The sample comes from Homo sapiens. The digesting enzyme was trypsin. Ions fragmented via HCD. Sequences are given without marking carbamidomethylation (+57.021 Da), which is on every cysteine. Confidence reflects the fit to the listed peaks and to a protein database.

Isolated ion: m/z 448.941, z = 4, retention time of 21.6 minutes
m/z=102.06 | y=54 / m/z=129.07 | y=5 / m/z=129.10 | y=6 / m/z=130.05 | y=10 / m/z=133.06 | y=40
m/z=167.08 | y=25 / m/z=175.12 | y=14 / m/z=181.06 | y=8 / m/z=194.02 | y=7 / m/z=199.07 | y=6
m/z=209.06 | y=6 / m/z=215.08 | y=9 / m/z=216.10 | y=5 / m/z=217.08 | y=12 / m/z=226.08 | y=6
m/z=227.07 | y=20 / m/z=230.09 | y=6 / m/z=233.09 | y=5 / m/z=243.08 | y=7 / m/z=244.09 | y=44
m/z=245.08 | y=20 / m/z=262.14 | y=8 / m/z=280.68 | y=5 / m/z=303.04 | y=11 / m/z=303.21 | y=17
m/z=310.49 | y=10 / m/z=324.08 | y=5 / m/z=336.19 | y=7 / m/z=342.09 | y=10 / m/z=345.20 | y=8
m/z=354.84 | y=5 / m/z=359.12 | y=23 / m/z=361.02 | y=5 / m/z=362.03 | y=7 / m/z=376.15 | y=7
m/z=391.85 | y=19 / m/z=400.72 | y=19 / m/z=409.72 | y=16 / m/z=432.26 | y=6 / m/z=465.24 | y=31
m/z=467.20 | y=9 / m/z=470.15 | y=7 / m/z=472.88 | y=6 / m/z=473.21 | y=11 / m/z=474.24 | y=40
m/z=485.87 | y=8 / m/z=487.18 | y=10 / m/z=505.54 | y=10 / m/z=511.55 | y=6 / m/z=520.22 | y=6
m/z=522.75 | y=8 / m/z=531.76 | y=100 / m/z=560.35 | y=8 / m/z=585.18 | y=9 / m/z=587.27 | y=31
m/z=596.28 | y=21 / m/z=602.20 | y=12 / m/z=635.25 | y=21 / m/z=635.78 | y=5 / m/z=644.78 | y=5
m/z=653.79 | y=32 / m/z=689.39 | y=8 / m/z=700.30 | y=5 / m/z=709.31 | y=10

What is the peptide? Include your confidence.
DQDQDEDEEEKEKR, firm

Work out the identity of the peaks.
m/z 102.06: imm. E
m/z 175.12: y1+
m/z 216.10: a2+
m/z 217.08: internal-DE-CO
m/z 226.08: b2-H2O+
m/z 227.07: b2-NH3+
m/z 244.09: b2+
m/z 245.08: internal-DE
m/z 280.68: y4++
m/z 303.21: y2+
m/z 336.19: y5-H2O++
m/z 342.09: b3-NH3+
m/z 345.20: y5++
m/z 354.84: y8+++
m/z 359.12: b3+
m/z 400.72: y6-H2O++
m/z 409.72: y6++
m/z 432.26: y3+
m/z 465.24: y7-H2O++
m/z 470.15: b4-NH3+
m/z 474.24: y7++
m/z 487.18: b4+
m/z 522.75: y8-H2O++
m/z 531.76: y8++
m/z 560.35: y4+
m/z 585.18: b5-NH3+
m/z 587.27: y9-H2O++
m/z 596.28: y9++
m/z 602.20: b5+
m/z 644.78: y10-H2O++
m/z 653.79: y10++
m/z 689.39: y5+
m/z 709.31: y11-NH3++

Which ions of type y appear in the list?
y1, y2, y3, y4, y5, y6, y7, y8, y9 and y10.